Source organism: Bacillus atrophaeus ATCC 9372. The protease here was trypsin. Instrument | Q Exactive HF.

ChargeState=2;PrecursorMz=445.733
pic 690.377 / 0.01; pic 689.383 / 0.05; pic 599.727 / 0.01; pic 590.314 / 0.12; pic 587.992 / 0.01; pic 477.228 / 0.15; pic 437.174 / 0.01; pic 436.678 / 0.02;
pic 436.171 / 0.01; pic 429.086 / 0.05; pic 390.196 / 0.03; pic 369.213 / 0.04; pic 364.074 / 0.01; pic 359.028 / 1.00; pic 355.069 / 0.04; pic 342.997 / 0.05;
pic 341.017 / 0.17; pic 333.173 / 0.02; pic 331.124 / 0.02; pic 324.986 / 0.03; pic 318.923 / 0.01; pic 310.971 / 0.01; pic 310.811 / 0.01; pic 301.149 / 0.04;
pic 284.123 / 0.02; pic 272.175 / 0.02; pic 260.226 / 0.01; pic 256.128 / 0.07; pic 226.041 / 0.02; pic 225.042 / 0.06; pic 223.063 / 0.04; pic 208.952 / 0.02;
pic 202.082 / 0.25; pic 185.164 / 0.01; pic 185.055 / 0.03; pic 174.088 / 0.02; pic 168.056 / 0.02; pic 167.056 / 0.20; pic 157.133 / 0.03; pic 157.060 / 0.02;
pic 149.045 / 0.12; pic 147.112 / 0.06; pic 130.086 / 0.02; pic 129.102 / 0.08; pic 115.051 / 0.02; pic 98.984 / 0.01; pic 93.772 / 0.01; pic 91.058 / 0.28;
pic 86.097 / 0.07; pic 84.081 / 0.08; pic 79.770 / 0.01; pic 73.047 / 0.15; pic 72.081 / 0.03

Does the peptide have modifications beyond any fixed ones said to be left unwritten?
No modification to report.

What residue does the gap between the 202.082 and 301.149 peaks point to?
A residue mass of 99.068, that of valine (V), matches the observed gap of 99.067.

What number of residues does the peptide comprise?
9 residues in total.

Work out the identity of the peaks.
147.112 y1, 333.173 y3, 390.196 y4, 477.228 y5, 590.314 y6, 689.383 y7, 202.082 b2, 301.149 b3, 129.102 y1-18, 130.086 y1-17, 185.055 b2-17, 284.123 b3-17, 174.088 a2, 331.124 int SGGE, 72.081 imm V, 84.081 imm K-17, 86.097 imm L/I

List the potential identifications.
SNVLSGGEK (very strong)

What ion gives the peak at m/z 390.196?
Identity of m/z 390.196: y4 - the last 4 residues (GGEK), charge 1+.

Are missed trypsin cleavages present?
No missed cleavages.

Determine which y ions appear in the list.
y1, y3, y4, y5, y6 and y7.